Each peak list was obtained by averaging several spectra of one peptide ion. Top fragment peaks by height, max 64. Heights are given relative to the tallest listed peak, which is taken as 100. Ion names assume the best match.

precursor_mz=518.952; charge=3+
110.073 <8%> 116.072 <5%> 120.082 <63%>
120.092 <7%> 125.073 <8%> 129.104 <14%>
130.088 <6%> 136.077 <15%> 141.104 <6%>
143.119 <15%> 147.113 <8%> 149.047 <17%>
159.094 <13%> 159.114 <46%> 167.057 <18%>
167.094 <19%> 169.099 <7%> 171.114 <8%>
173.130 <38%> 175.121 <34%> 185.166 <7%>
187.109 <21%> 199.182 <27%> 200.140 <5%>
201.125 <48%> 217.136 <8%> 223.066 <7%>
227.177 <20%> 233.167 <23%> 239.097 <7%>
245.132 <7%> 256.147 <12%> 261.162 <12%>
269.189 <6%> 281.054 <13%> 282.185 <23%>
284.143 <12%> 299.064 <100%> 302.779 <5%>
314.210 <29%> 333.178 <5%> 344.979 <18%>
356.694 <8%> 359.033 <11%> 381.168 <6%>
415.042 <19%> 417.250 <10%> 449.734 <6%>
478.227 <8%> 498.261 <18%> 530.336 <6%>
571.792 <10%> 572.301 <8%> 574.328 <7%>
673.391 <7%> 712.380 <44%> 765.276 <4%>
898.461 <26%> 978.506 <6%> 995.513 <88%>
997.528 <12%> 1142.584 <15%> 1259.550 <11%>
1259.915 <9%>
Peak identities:
175.121 y(1) +R
417.250 y(3) +LE
712.380 y(5) +H(+57.02)T
356.694 y(5)^2
898.461 y(6) +W
449.734 y(6)^2
995.513 y(7) +P
498.261 y(7)^2
1142.584 y(8) +F
571.792 y(8)^2
187.109 b(2) +VS
169.099 b(2)-H2O
282.185 b(3)-H2O
159.114 a(2)
173.130 SL-CO internal
199.182 LL-CO internal
201.125 SL internal
217.136 FP-CO internal
227.177 LL internal
233.167 LF-CO internal
245.132 FP internal
256.147 PW-CO internal
261.162 LF internal
284.143 PW internal
314.210 SLL internal
381.168 WH(+57.02) internal
478.227 PWH(+57.02) internal
110.073 imm(H)
120.082 imm(F)
159.094 imm(W)
572.301 y(8)^2 13C
Call: VSLLFPWH(+57.02)TLER
Est. probability: 0.98
Chemical formula: C74H111N19O18
Theoretical neutral mass: 1553.8354 Da
Explained intensity: 63%
Cleavages seen: 7 of 11
Species: Escherichia coli
Stretches of unproven order: V1-S2, H8-T9, L10-E11

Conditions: Sample source (organism): Escherichia coli. The peptide ions were fragmented by HCD.